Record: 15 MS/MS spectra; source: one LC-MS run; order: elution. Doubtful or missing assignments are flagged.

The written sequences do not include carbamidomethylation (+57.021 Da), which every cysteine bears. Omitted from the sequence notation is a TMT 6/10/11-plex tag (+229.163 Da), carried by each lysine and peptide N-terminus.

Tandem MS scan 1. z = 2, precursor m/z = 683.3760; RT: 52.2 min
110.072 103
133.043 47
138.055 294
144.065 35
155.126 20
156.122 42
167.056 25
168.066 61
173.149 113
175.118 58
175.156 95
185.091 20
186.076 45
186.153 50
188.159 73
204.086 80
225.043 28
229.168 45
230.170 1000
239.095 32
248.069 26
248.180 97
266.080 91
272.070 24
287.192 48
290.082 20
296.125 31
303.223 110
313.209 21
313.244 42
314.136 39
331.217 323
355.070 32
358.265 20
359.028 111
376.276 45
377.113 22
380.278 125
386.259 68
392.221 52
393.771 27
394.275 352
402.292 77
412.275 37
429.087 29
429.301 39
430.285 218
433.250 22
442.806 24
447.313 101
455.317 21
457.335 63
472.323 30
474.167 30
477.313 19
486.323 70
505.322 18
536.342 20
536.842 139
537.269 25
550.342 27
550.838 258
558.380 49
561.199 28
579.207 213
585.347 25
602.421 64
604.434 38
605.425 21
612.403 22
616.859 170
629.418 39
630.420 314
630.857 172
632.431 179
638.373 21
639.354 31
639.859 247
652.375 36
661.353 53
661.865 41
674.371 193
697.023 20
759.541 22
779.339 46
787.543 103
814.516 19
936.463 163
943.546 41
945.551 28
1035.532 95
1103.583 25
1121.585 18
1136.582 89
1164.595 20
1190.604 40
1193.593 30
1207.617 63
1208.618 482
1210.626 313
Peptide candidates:
* TVKPSECS | 90%
Marked peaks: 133.043 (imm(C(cam))) | 230.170 (cleaved tag) | 248.069 (y2-H2O) | 266.080 (y2) | 296.125 (PSE-H2O internal) | 303.223 (a1) | 314.136 (PSE internal) | 331.217 (b1) | 377.113 (y3-H2O) | 402.292 (a2) | 412.275 (b2-H2O) | 430.285 (b2) | 442.806 (b4^2) | 474.167 (PSEC internal) | 477.313 (b5-H2O^2) | 486.323 (b5^2) | 550.838 (b6^2) | 561.199 (y5-H2O) | 579.207 (y5) | 630.857 (b7^2) | 674.371 (prec-H2O^2) | 759.541 (a3) | 787.543 (b3) | 936.463 (y6) | 1035.532 (y7)

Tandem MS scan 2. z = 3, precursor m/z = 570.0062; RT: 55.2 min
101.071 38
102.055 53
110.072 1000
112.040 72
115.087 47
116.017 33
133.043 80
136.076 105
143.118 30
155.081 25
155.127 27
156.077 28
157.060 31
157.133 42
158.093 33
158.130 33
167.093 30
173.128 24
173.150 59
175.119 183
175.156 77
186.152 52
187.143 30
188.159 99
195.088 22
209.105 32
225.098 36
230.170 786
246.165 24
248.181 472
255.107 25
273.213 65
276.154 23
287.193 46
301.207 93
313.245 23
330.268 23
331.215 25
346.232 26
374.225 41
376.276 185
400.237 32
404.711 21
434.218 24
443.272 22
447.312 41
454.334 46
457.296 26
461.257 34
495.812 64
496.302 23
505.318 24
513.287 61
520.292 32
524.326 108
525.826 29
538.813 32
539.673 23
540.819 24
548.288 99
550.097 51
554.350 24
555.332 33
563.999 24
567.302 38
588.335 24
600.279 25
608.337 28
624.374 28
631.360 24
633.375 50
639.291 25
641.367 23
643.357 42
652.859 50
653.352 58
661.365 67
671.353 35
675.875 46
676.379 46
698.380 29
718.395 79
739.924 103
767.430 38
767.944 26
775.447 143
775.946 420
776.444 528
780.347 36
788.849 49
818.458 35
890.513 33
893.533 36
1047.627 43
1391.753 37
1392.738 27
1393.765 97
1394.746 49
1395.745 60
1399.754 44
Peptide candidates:
* GSSSLGPCKK | 85%
Marked peaks: 133.043 (imm(C(cam))) | 230.170 (cleaved tag) | 287.193 (b1) | 346.232 (a2) | 374.225 (b2) | 376.276 (y1) | 461.257 (b3) | 495.812 (y4^2) | 520.292 (a4) | 524.326 (y5^2) | 548.288 (b4) | 563.999 (prec-H2O^3) | 624.374 (y7^2) | 633.375 (a5) | 643.357 (b5-H2O) | 661.365 (b5) | 718.395 (b6) | 1047.627 (y5)

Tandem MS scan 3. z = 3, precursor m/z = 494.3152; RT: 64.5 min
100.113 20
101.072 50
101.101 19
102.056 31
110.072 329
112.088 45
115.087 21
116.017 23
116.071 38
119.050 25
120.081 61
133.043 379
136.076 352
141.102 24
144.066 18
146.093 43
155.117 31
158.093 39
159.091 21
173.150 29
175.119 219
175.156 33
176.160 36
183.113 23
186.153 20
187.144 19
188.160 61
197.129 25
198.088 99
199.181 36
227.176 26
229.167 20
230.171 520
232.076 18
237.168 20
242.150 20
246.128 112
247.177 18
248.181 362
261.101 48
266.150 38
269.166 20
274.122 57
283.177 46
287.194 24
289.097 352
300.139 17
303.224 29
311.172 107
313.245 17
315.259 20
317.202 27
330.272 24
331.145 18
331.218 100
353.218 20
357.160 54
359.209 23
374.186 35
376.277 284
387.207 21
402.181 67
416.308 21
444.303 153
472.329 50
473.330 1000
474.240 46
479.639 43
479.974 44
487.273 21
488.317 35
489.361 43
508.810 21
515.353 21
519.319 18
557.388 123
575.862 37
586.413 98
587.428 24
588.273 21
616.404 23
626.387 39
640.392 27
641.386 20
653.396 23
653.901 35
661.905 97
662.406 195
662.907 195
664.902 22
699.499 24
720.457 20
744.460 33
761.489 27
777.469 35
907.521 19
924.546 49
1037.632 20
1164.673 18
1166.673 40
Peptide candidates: none found

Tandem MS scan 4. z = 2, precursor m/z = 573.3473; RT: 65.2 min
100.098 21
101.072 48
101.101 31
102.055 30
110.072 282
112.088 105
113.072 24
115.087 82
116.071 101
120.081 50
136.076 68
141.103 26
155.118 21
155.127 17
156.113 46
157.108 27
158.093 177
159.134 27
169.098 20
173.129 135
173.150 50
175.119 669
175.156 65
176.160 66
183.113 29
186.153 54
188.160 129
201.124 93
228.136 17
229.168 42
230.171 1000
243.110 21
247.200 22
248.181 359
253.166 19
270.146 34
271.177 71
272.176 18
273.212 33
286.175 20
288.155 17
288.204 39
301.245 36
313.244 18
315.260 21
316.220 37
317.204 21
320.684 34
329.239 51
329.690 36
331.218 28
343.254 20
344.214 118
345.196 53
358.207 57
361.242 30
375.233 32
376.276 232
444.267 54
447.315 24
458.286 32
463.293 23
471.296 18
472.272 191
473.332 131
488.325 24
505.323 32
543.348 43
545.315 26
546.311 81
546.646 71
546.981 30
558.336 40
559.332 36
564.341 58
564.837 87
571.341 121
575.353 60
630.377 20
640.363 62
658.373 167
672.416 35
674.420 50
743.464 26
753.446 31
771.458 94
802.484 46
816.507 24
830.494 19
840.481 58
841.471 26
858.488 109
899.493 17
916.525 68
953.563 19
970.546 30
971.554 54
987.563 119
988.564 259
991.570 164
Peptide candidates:
* NVQSLSLR | 50%
* NQVSLSLR | 40%
The peaks leave doubt about the order of one residue pair.
Marked peaks, taking the likeliest candidate: 101.072 (imm(Q)) | 112.088 (imm(R-NH3)) | 157.108 (y1-H2O) | 158.093 (y1-NH3) | 175.119 (y1) | 230.171 (cleaved tag) | 270.146 (SLS-H2O internal) | 271.177 (y2-NH3) | 288.155 (SLS internal) | 288.204 (y2) | 316.220 (a1) | 344.214 (b1) | 358.207 (y3-NH3) | 375.233 (y3) | 471.296 (y4-NH3) | 488.325 (y4) | 543.348 (a3) | 564.341 (prec-H2O^2) | 564.837 (prec-NH3^2) | 571.341 (b3) | 575.353 (y5) | 630.377 (a4) | 640.363 (b4-H2O) | 658.373 (b4) | 743.464 (a5) | 753.446 (b5-H2O) | 771.458 (b5) | 802.484 (y7) | 830.494 (a6) | 840.481 (b6-H2O) | 841.471 (b6-NH3) | 858.488 (b6) | 953.563 (b7-H2O)

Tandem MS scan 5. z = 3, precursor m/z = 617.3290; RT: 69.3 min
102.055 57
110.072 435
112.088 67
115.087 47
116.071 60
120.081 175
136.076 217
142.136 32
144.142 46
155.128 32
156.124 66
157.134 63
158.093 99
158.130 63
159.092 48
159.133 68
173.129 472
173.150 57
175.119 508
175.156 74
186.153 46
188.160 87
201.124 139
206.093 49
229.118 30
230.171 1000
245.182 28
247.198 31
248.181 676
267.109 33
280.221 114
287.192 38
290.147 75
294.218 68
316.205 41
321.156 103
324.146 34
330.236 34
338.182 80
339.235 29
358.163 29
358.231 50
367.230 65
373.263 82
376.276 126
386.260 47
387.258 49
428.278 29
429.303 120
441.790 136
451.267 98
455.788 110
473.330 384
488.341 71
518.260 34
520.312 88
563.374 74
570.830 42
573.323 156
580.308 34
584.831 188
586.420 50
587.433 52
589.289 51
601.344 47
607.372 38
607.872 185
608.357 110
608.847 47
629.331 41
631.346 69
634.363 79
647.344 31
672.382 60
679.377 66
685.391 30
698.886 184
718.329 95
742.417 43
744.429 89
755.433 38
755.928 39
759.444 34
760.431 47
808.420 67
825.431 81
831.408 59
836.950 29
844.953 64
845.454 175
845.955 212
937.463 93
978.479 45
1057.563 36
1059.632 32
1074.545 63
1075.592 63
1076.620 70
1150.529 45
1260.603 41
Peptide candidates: no confident match
Seems to contain ions of: KWHEEVEIYR, charge 3, m/z 616.35; its peaks: 175.119 (y1) | 338.182 (y2) | 451.267 (y3) | 580.308 (y4) | 679.377 (y5) | 808.420 (y6) | 937.463 (y7) | 1260.603 (y9)

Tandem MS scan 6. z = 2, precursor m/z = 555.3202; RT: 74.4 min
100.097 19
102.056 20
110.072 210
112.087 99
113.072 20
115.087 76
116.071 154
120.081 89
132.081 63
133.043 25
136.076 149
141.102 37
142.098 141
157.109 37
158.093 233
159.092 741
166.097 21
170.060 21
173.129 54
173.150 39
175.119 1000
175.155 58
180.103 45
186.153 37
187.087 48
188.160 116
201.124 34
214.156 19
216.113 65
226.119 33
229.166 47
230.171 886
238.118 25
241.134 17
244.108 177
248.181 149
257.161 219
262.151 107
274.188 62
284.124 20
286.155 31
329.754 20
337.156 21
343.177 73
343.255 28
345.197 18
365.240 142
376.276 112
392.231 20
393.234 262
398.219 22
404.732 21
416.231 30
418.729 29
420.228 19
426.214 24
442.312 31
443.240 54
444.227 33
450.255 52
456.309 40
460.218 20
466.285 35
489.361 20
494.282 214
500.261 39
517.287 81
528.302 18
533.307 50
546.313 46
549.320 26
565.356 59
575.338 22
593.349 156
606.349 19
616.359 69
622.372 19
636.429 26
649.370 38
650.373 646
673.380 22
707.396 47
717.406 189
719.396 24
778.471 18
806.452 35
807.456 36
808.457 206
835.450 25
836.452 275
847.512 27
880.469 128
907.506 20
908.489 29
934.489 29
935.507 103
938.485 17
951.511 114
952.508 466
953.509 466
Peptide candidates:
* YTREGVR | 30%
Marked peaks: 102.056 (imm(E)) | 112.087 (imm(R-NH3)) | 136.076 (imm(Y)) | 157.109 (y1-H2O) | 158.093 (y1-NH3) | 175.119 (y1) | 230.171 (cleaved tag) | 257.161 (y2-NH3) | 274.188 (y2) | 365.240 (a1) | 393.234 (b1) | 418.729 (b5^2) | 466.285 (a2) | 494.282 (b2) | 546.313 (prec-H2O^2) | 616.359 (y5) | 650.373 (b3) | 717.406 (y6) | 808.457 (a5) | 836.452 (b5) | 935.507 (b6)

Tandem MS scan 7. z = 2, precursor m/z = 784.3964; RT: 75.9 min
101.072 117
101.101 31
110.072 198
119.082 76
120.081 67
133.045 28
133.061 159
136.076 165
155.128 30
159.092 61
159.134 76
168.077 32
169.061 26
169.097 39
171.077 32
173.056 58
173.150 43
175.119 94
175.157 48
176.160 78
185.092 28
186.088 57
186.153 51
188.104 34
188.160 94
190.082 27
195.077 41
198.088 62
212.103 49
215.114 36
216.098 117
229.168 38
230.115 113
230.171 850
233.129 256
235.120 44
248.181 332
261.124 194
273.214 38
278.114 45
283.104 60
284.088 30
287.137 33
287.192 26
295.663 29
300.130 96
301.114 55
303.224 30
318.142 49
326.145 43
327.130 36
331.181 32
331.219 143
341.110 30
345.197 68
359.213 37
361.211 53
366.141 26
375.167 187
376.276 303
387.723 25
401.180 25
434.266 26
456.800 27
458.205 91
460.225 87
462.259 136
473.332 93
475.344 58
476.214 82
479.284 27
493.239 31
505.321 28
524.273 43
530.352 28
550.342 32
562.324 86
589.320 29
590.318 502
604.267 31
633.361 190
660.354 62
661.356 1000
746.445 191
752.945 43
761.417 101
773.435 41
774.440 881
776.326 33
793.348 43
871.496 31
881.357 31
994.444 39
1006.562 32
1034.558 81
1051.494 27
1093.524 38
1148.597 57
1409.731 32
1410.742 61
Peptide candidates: none found

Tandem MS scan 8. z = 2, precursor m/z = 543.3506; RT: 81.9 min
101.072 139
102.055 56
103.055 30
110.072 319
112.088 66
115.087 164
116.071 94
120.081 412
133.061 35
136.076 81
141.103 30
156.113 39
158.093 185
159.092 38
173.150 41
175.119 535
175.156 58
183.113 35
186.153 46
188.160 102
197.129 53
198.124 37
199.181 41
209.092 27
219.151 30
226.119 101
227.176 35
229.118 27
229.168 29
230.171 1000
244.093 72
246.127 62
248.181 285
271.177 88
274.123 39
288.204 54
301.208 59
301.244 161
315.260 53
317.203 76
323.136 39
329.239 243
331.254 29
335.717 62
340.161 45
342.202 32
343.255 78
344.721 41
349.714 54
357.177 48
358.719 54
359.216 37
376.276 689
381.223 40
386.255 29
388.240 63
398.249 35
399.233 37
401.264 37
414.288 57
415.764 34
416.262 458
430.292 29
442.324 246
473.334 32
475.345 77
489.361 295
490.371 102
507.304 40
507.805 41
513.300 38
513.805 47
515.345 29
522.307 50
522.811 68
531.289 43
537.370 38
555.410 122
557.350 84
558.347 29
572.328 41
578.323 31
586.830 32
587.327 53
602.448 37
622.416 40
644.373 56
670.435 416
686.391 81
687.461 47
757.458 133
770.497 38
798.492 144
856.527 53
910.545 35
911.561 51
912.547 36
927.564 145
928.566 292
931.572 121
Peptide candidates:
* VLLDQLR | 95%
Marked peaks: 101.072 (imm(Q)) | 112.088 (imm(R-NH3)) | 158.093 (y1-NH3) | 175.119 (y1) | 230.171 (cleaved tag) | 271.177 (y2-NH3) | 288.204 (y2) | 301.244 (a1) | 329.239 (b1) | 342.202 (LLD internal) | 357.177 (LDQ internal) | 398.249 (y3-H2O) | 399.233 (y3-NH3) | 416.262 (y3) | 442.324 (b2) | 531.289 (y4) | 555.410 (b3) | 644.373 (y5) | 670.435 (b4) | 757.458 (y6) | 770.497 (a5) | 798.492 (b5)

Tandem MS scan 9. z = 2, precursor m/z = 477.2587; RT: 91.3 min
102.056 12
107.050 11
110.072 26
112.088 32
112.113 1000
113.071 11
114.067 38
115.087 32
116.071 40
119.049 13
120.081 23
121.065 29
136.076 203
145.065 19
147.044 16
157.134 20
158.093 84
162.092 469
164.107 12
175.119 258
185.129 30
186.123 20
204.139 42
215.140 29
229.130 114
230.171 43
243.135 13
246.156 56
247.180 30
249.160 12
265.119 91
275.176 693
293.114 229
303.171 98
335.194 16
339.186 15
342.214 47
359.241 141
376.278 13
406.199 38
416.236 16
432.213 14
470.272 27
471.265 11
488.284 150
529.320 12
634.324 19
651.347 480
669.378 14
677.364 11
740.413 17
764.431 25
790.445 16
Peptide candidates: no peptide assigned

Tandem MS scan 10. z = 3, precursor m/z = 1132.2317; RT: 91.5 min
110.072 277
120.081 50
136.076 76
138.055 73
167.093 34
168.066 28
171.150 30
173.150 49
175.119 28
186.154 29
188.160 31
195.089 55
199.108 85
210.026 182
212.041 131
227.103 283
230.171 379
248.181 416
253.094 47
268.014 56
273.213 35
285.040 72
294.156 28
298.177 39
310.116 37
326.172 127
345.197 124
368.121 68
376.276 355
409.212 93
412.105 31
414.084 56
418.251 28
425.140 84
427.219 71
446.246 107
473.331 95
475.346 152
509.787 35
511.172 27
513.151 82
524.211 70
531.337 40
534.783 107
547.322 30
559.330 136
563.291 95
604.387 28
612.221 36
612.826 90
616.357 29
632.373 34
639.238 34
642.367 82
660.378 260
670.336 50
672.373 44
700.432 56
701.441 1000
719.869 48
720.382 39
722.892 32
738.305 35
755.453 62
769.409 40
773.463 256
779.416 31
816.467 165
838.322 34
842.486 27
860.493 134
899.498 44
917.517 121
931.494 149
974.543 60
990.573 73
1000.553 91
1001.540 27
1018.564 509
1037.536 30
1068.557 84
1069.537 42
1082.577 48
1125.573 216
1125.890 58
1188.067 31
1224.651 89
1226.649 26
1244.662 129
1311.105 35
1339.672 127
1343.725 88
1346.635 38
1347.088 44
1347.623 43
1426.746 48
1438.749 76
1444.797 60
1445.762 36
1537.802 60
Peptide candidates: unidentified

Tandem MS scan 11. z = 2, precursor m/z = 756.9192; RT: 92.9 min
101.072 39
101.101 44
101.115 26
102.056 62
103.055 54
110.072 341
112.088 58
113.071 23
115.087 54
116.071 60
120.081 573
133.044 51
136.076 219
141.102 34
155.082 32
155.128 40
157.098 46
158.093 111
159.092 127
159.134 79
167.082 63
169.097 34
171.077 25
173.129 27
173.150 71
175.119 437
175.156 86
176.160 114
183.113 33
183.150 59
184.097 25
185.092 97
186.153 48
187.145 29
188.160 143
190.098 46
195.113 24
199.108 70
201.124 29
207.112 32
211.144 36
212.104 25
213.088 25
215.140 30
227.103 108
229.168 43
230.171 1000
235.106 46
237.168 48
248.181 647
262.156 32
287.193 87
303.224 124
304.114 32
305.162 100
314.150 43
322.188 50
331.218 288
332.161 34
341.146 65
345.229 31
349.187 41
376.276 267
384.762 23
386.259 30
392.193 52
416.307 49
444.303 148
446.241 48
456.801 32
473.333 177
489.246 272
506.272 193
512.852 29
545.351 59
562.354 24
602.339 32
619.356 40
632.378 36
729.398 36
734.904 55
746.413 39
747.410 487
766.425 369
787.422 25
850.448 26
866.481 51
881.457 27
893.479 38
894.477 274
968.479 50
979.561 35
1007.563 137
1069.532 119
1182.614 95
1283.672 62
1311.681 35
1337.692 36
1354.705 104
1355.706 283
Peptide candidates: not identified

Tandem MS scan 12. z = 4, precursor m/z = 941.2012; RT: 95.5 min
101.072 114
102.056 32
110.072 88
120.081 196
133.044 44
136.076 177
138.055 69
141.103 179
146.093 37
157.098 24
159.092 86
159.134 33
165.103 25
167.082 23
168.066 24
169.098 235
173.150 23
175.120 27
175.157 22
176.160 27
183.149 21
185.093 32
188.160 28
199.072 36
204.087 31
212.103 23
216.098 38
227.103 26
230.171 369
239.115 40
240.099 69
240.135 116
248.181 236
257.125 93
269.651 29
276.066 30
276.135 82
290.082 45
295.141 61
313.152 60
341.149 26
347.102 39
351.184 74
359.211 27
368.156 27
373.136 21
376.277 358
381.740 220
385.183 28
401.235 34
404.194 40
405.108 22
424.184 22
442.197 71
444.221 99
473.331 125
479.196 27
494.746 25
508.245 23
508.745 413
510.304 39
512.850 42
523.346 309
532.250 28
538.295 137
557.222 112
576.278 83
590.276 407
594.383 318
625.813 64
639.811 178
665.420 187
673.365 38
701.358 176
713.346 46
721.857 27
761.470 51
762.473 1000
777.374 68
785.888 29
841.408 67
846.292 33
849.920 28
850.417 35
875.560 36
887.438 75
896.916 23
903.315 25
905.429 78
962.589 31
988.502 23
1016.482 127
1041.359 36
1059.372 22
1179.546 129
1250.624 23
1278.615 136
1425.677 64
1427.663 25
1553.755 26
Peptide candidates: not identified

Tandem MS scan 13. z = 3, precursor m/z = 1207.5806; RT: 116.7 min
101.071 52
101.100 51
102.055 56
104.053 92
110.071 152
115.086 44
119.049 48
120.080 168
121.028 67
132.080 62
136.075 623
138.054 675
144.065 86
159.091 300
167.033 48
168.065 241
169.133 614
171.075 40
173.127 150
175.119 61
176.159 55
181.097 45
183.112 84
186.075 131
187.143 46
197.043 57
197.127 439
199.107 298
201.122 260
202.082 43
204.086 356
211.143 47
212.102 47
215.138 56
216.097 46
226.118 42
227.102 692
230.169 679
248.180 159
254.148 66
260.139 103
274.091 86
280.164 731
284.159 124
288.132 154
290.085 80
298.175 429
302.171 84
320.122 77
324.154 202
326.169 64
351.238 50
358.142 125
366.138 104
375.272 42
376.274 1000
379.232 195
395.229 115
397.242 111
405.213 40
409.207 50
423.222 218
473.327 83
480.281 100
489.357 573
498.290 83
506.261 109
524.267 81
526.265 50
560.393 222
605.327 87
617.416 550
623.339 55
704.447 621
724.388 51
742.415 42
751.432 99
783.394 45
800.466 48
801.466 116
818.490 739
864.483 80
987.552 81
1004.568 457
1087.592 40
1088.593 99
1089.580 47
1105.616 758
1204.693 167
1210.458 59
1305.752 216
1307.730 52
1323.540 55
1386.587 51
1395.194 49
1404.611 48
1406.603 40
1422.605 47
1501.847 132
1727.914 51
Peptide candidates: no reliable match

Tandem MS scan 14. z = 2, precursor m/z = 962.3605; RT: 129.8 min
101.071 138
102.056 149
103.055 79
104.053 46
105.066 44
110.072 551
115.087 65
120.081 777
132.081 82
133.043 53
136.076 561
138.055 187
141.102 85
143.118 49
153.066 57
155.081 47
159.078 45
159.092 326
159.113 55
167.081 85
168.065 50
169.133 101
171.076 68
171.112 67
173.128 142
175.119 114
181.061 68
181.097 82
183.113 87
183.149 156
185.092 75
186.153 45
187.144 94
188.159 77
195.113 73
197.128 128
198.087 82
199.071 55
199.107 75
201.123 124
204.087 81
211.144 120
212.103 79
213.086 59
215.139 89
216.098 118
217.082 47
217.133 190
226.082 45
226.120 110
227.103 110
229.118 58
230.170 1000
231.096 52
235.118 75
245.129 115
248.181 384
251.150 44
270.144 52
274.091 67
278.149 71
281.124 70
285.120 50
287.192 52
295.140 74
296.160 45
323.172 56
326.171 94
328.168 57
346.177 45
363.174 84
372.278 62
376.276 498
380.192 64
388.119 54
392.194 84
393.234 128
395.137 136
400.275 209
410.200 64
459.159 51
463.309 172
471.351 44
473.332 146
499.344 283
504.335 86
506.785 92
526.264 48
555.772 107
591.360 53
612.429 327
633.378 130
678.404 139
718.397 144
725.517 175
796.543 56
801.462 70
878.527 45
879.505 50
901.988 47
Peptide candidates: unassigned

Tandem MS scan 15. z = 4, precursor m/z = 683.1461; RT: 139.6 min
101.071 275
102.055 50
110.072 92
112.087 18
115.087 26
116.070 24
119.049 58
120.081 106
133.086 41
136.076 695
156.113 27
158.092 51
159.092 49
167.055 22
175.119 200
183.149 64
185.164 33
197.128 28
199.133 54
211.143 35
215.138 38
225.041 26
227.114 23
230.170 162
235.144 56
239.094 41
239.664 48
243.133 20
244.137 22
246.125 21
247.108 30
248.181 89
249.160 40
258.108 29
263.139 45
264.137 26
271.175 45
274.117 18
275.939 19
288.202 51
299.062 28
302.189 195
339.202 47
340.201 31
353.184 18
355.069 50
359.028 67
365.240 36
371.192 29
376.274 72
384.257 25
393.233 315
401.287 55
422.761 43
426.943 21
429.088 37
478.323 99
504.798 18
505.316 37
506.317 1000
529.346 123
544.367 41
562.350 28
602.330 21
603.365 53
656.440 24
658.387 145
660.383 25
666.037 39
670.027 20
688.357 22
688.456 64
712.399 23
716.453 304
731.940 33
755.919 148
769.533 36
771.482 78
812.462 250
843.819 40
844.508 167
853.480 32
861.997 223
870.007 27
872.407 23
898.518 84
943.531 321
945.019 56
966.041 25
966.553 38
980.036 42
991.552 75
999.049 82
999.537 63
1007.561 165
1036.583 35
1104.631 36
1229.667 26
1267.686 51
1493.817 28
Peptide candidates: not identified

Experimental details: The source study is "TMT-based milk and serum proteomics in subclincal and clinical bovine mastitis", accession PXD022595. Derived from Bos taurus. Conditions of this sample: material: serum. Digestion of the proteins employed trypsin. Which instrument? Q Exactive.